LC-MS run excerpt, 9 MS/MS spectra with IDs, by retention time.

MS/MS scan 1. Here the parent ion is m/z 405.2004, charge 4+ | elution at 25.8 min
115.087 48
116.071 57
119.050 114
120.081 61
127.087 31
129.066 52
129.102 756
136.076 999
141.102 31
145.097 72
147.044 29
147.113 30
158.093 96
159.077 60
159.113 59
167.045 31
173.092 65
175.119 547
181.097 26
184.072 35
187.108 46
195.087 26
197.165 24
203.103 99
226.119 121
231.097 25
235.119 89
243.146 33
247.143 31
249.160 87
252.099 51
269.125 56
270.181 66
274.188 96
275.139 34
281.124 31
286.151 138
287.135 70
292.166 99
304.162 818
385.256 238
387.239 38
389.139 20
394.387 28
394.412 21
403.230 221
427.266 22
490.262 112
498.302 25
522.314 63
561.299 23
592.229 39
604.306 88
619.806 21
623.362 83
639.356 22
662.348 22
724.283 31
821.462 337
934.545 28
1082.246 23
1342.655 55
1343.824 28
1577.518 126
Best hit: YKLPHGC[Carbamidomethyl]GTNSVER
Certainty: firm
Other possibilities: nothing close
Cleavages seen: 7 of 13
Observed mass: 1616.772 Da
Order taken from the database: Y1-K2, L3-H5, G6-T9
Matched peaks: 136.076 -> immonium Y | 158.093 -> y1-17 | 159.077 -> internal-GT | 159.113 -> internal-SV-28 | 175.119 -> y1 | 187.108 -> internal-SV | 195.087 -> internal-HG | 235.119 -> internal-PH | 275.139 -> b2-17 | 286.151 -> y2-18 | 287.135 -> y2-17 | 292.166 -> b2 | 304.162 -> y2 | 387.239 -> b3-18 | 403.230 -> y3 | 490.262 -> y4 | 604.306 -> y5 | 639.356 -> b5
Probably co-isolated: ATEAANKLPTTHPIR (4+), giving 173.092 -> b2 | 385.256 -> y3 | 522.314 -> y4 | 623.362 -> y5 | 821.462 -> y7 | 934.545 -> y8

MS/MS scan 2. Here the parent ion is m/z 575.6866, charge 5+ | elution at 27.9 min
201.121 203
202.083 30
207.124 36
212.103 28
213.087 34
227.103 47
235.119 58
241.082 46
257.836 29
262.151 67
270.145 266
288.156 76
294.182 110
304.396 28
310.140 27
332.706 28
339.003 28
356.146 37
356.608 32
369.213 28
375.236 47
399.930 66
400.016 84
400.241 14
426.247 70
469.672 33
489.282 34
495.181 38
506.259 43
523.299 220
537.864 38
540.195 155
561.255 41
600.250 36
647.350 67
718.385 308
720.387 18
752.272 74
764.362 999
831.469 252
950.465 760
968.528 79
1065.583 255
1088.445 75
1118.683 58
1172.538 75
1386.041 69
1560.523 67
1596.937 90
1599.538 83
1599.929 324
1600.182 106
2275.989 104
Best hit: SASPNSDKKQPADPEEQPHLASANLSR
Certainty: good
Other possibilities: nothing close
Cleavages seen: 8 of 26
Observed mass: 2873.397 Da
Order taken from the database: S1-Q17, S22-A23, S26-R27
Matched peaks: 262.151 -> y2 | 375.236 -> y3 | 489.282 -> y4 | 647.350 -> y6 | 718.385 -> y7 | 831.469 -> y8 | 968.528 -> y9 | 1065.583 -> y10

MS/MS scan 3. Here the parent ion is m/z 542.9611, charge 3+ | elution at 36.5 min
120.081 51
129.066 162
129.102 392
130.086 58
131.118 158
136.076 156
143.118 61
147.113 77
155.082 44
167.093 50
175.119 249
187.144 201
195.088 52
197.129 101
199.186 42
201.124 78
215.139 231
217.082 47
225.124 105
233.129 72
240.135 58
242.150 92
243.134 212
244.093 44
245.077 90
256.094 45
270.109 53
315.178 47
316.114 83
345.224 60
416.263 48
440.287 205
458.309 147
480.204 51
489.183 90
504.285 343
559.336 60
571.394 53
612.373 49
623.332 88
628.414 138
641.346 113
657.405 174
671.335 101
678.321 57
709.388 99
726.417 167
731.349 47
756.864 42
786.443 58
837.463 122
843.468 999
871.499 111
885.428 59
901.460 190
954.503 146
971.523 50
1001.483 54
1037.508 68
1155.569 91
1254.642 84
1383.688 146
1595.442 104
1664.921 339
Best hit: KQLELNPYHPM[Oxidation]IK
Certainty: good
Other possibilities: nothing close
Cleavages seen: 5 of 12
Observed mass: 1625.861 Da
Order taken from the database: K1-L5, P7-Y8, P10-I12
Matched peaks: 120.081 -> b2-18^2 | 129.102 -> y1-18 | 130.086 -> y1-17 | 136.076 -> immonium Y | 147.113 -> y1 | 240.135 -> b2-17 | 440.287 -> y4-64 | 504.285 -> y4 | 612.373 -> b5 | 641.346 -> y5 | 709.388 -> b6-17 | 726.417 -> b6 | 837.463 -> y7-64 | 901.460 -> y7
Probably co-isolated: LQGELQQLR (2+), giving 175.119 -> y1 | 242.150 -> b2 | 416.263 -> y3 | 657.405 -> y5 | 786.443 -> y6 | 843.468 -> y7 | 971.523 -> y8

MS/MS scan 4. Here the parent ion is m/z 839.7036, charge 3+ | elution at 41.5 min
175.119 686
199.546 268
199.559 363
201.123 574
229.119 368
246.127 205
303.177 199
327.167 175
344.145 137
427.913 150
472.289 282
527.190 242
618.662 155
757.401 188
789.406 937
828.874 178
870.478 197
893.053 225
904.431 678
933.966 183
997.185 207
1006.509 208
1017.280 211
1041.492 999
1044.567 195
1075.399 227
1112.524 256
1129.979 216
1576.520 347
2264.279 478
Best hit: VEDC[Carbamidomethyl]TC[Carbamidomethyl]LGEINNAHDGAINC[Carbamidomethyl]VR
Certainty: good
Other possibilities: nothing close
Cleavages seen: 7 of 21
Observed mass: 2516.089 Da
Order taken from the database: V1-E2, C4-N12, G16-V21
Matched peaks: 175.119 -> y1 | 201.123 -> a2 | 229.119 -> b2 | 344.145 -> b3 | 789.406 -> y7 | 904.431 -> y8 | 1041.492 -> y9 | 1112.524 -> y10

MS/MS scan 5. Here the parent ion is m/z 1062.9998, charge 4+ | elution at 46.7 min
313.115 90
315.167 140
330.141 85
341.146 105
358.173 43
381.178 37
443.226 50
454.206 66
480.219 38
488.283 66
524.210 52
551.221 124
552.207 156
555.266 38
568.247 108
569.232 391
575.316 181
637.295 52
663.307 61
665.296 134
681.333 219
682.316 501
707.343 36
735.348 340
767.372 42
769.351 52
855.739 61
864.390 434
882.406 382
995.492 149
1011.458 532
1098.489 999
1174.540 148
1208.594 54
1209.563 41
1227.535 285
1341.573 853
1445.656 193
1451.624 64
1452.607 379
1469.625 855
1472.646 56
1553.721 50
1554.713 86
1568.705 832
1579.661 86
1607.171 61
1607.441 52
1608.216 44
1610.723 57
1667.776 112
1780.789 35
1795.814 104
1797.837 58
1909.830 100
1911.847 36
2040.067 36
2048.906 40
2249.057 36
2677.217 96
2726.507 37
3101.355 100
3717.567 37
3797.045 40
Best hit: QQTNNISNIQSSGTVGEKDSIHDQVVQNESFEC[Carbamidomethyl]SAELR
Certainty: good
Other possibilities: nothing close
Cleavages seen: 14 of 37
Observed mass: 4247.970 Da
Order taken from the database: Q1-T3, N4-Q10, S11-V15, G16-Q24, A35-R38
Matched peaks: 315.167 -> internal-NIS | 330.141 -> internal-TNN | 341.146 -> b3-17 | 358.173 -> b3 | 443.226 -> internal-TNNI | 454.206 -> b4-18 | 480.219 -> internal-HDQV | 488.283 -> y4 | 568.247 -> b5-18 | 569.232 -> b5-17 | 575.316 -> y5 | 681.333 -> b6-18 | 682.316 -> b6-17 | 735.348 -> y6 | 769.351 -> b7-17 | 864.390 -> y7 | 882.406 -> b8-18 | 995.492 -> b9-18 | 1011.458 -> y8 | 1098.489 -> y9 | 1227.535 -> y10 | 1341.573 -> y11 | 1451.624 -> y12-18 | 1452.607 -> y12-17 | 1469.625 -> y12 | 1554.713 -> y28^2 | 1568.705 -> y13 | 1667.776 -> y14 | 2677.217 -> y23

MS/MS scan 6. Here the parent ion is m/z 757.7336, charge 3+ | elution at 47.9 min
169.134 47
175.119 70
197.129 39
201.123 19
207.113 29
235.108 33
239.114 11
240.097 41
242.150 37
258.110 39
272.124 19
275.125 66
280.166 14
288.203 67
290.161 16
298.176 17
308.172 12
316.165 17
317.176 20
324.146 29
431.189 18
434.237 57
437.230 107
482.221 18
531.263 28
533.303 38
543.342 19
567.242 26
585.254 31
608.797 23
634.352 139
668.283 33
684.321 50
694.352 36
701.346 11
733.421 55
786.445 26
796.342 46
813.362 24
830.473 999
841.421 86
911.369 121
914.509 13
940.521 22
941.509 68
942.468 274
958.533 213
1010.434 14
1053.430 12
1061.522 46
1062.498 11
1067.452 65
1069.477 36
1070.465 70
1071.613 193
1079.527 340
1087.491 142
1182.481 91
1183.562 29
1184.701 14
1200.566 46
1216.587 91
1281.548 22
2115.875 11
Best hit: QSEKEVEQEIIQPVTVTTGR
Certainty: firm
Other possibilities: nothing close
Cleavages seen: 10 of 19
Observed mass: 2270.179 Da
Order taken from the database: Q1-V6, E7-E9, T17-G19
Matched peaks: 169.134 -> internal-PV-28 | 175.119 -> y1 | 197.129 -> internal-PV | 201.123 -> internal-VT | 240.097 -> internal-EQ-18 | 242.150 -> internal-IQ | 258.110 -> internal-EQ | 280.166 -> internal-PVT-18 | 298.176 -> internal-PVT | 316.165 -> y3-17 | 434.237 -> y4 | 533.303 -> y5 | 585.254 -> b5-17 | 634.352 -> y6 | 684.321 -> b6-17 | 701.346 -> b6 | 733.421 -> y7 | 813.362 -> b7-17 | 830.473 -> y8 | 940.521 -> y9-18 | 941.509 -> y9-17 | 958.533 -> y9 | 1069.477 -> b9-18 | 1070.465 -> b9-17 | 1071.613 -> y10 | 1087.491 -> b9 | 1184.701 -> y11 | 1200.566 -> b10

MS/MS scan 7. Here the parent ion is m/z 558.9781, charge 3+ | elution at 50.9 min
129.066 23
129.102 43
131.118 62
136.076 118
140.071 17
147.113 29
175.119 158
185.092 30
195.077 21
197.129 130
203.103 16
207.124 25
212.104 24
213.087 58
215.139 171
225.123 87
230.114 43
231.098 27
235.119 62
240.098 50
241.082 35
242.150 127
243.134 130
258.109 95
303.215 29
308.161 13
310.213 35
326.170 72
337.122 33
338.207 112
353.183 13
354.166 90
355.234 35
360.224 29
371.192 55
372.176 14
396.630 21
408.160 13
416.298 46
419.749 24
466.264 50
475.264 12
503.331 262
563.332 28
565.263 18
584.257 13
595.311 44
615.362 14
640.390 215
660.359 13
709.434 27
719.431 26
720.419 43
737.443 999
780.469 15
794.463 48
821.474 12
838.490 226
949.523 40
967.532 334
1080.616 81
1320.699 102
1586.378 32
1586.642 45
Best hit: [Gln->pyro-Glu]-QLLQEIETPHSLKR
Certainty: firm
Other possibilities: nothing close
Cleavages seen: 12 of 13
Observed mass: 1673.912 Da
Order taken from the database: Q1-L2
Matched peaks: 175.119 -> y1 | 197.129 -> a2 | 203.103 -> internal-ET-28 | 207.124 -> internal-PH-28 | 213.087 -> internal-ET-18 | 215.139 -> internal-EI-28 | 225.123 -> b2 | 230.114 -> internal-QE-28 | 231.098 -> internal-ET | 235.119 -> internal-PH | 240.098 -> internal-QE-18 | 242.150 -> internal-LQ | 243.134 -> internal-EI | 258.109 -> internal-QE | 303.215 -> y2 | 310.213 -> a3 | 338.207 -> b3 | 353.183 -> internal-LQE-18 | 354.166 -> internal-EIE-18 | 355.234 -> internal-LLQ | 360.224 -> y6-18^2 | 371.192 -> internal-LQE | 372.176 -> internal-EIE | 416.298 -> y3 | 419.749 -> y7^2 | 466.264 -> b4 | 475.264 -> y8-18^2 | 503.331 -> y4 | 563.332 -> internal-PHSLK | 595.311 -> b5 | 640.390 -> y5 | 660.359 -> y11-18^2 | 719.431 -> y6-18 | 720.419 -> y6-17 | 737.443 -> y6 | 838.490 -> y7 | 949.523 -> y8-18 | 967.532 -> y8 | 1080.616 -> y9 | 1320.699 -> y11-17

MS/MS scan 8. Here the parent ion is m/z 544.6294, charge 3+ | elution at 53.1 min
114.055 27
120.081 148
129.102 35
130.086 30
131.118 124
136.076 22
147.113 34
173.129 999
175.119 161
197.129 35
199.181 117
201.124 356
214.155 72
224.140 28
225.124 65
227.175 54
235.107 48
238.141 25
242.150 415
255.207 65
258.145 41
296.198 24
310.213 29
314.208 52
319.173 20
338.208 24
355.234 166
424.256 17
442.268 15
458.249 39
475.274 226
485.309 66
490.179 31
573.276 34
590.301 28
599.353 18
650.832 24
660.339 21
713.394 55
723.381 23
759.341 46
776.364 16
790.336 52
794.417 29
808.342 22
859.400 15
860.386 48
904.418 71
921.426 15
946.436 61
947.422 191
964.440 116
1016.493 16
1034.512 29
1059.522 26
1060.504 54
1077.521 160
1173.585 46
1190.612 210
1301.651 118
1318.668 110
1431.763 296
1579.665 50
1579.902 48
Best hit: SILQLISTGEDGSRR
Certainty: firm
Other possibilities: nothing close
Cleavages seen: 10 of 14
Observed mass: 1630.866 Da
Order taken from the database: S1-I2, S7-T8, G9-E10, G12-S13
Matched peaks: 173.129 -> a2 | 175.119 -> y1 | 199.181 -> internal-IL-28 | 201.124 -> b2 | 214.155 -> internal-LQ-28 | 227.175 -> internal-IL | 238.141 -> y4^2 | 242.150 -> internal-LQ | 296.198 -> b3-18 | 314.208 -> b3 | 355.234 -> internal-ILQ | 424.256 -> b4-18 | 442.268 -> b4 | 458.249 -> y4-17 | 475.274 -> y4 | 573.276 -> y5-17 | 590.301 -> y5 | 650.832 -> y12-18^2 | 759.341 -> y7-17 | 776.364 -> y7 | 859.400 -> y8-18 | 860.386 -> y8-17 | 946.436 -> y9-18 | 947.422 -> y9-17 | 964.440 -> y9 | 1059.522 -> y10-18 | 1060.504 -> y10-17 | 1077.521 -> y10 | 1173.585 -> y11-17 | 1190.612 -> y11 | 1301.651 -> b13 | 1318.668 -> y12 | 1431.763 -> y13

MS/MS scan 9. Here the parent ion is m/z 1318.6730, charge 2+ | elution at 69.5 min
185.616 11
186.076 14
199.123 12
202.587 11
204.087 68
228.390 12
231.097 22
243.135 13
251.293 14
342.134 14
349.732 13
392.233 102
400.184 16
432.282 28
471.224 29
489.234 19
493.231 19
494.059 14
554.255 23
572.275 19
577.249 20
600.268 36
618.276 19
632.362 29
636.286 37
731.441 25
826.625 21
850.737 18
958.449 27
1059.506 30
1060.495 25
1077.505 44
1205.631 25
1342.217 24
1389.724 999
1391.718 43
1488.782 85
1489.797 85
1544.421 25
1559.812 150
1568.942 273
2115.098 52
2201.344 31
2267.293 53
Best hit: ELYTEVDNLAVPSGSATASVAEALTK
Certainty: good
Other possibilities: nothing close
Cleavages seen: 9 of 25
Observed mass: 2635.331 Da
Order taken from the database: E1-L2, Y3-E5, V6-L9, P12-S13, G14-S19, A21-E22, A23-K26
Matched peaks: 231.097 -> internal-TE | 243.135 -> b2 | 400.184 -> internal-PSGSA | 432.282 -> y4 | 489.234 -> b4-18 | 493.231 -> internal-YTEV | 618.276 -> b5-18 | 632.362 -> y6 | 636.286 -> b5 | 731.441 -> y7 | 1059.506 -> b9-18 | 1060.495 -> b9-17 | 1077.505 -> b9 | 1205.631 -> y13 | 1389.724 -> y15 | 1488.782 -> y16 | 1489.797 -> y16 isotope | 1559.812 -> y17

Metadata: The sample comes from Schistosoma mansoni. Experimental condition: material: esophageal fragment; time: adult, 45 days after mouse infection. Digestion protease: trypsin.